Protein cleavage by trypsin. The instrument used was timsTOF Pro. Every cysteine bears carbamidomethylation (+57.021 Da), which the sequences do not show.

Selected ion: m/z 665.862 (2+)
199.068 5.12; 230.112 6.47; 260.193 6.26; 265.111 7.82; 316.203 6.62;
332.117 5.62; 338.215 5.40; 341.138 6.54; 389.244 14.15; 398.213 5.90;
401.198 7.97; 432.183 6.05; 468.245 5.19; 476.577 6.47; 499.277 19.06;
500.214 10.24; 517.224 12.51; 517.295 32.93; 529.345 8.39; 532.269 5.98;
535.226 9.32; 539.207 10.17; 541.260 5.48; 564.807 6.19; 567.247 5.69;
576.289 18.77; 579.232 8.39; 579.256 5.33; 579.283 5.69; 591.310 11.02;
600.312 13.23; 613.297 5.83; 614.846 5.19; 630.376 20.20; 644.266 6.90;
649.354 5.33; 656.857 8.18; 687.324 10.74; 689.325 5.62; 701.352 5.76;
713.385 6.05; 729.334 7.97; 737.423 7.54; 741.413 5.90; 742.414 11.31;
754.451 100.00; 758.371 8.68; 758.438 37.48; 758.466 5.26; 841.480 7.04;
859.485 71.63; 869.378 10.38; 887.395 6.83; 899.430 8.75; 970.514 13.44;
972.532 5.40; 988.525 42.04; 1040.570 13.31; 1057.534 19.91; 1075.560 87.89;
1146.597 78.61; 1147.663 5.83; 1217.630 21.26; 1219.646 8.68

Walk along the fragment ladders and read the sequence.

The neutral mass of the precursor (m/z 665.862, 2+) is 1329.709 Da.

y series, reading in from the C-terminus, initial value water plus a proton (19.018):
y2 260.193: +241.175 = maybe K + L/I; order not shown
y4 517.295: +257.102 = maybe A + W, or C(+57.02) + P, or E + Q; order not shown
y5 630.376: +113.081 = L/I
y6 758.438: +128.062 = Q
y7 859.485: +101.047 = T
y8 988.525: +129.040 = E
y9 1075.560: +87.035 = S
y10 1146.597: +71.037 = A
y11 1217.630: +71.033 = A
Whole peptide (MH+) minus the last y ion: 113.09 = L/I

Reading, N- to C-terminus: LAASETQL[257.102 Da][241.175 Da] (unresolved stretches are given as masses). Read L as L or I.

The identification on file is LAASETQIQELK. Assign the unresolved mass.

- QE: calculated 257.101, observed 257.102
- LK: calculated 241.179, observed 241.175
Whole peptide: calculated 1329.714 Da, measured 1329.709.

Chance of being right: 0.99
Peak labels: 1075.560 (y9), 1146.597 (y10), 859.485 (y7), 988.525 (y8), 758.438 (y6), 517.295 (y4), 1217.630 (y11), 630.376 (y5), 970.514 (y8-H2O), 600.312 (y11-H2O 2+), 656.857 (precursor-H2O 2+), 841.480 (y7-H2O), 230.112 (int. TQ), 260.193 (y2), 741.413 (y6-NH3), 701.352 (b7)